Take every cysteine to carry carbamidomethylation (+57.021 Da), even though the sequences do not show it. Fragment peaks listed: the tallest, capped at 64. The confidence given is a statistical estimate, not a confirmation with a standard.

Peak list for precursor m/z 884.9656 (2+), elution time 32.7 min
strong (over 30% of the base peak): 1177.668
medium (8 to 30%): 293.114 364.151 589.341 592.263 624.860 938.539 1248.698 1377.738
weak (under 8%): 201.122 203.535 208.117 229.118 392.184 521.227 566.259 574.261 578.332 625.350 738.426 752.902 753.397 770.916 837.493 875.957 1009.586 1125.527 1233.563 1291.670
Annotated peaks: 625.350 [y(5)]; 738.426 [y(6)]; 837.493 [y(7)]; 938.539 [y(8)]; 1009.586 [y(9)]; 1177.668 [y(11)]; 589.341 [y(11)++]; 1248.698 [y(12)]; 624.860 [y(12)++]; 1377.738 [y(13)]; 770.916 [y(14)++]; 229.118 [b(2)]; 392.184 [b(3)]; 521.227 [b(4)]; 592.263 [b(5)]; 574.261 [b(5)-H2O]; 201.122 [a(2)]; 875.957 [prec-H2O++]; 293.114 [YE internal]; 364.151 [YEA internal]
Candidate: EVYEAPAATVLLEAHR - 0.99
Mods: none; Molecular formula: C79H125N21O25; Monoisotopic mass: 1767.9155 Da; Share of listed intensity explained: 85%; Backbone bonds with an ion: 9 of 15; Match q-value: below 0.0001

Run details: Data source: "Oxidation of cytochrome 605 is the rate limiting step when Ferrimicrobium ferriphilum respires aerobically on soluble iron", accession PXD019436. Source organism: Ferrimicrobium acidiphilum DSM 19497. The peptides come from proteins digested with trypsin. Data were collected with HCD fragmentation on Orbitrap Fusion.